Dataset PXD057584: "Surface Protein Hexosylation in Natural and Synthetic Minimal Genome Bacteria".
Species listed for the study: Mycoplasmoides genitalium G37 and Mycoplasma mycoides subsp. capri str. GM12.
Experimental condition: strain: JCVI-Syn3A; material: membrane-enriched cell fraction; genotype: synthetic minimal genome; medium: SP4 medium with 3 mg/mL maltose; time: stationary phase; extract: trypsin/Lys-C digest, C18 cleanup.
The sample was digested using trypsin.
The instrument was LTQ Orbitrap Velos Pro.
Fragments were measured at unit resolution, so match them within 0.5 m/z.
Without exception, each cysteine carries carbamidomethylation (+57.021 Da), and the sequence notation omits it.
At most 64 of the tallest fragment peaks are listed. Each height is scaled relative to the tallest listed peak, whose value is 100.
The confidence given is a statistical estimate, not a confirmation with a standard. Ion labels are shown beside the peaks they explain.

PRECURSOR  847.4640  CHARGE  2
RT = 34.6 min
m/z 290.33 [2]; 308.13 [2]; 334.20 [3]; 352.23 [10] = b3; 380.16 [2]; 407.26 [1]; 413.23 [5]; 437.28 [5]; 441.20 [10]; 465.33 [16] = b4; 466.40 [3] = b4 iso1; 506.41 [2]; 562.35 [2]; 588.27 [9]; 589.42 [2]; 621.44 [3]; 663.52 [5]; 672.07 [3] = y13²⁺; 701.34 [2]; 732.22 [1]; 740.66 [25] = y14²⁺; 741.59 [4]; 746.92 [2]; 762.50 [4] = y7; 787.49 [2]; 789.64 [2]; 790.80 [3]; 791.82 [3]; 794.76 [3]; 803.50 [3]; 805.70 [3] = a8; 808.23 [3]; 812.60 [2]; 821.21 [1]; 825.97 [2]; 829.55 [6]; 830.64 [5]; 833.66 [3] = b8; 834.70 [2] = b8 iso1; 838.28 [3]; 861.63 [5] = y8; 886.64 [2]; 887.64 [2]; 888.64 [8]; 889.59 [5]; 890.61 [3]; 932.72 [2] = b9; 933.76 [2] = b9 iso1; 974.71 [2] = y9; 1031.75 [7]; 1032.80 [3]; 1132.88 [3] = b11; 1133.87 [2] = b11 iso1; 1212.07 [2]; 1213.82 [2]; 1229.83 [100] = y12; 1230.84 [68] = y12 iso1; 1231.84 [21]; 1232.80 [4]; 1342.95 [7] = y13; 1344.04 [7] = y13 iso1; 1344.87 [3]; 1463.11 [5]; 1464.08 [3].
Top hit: ITHLPTGIVVTSQDGR (0.99)
Modified residues: none; Formula: C73H124N22O24; Calculated mass: 1692.9159 Da; Explained intensity: 61%; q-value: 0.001; From protein: Peptide chain release factor 1 (prfA, Q6MU89); Protein positions: 248-263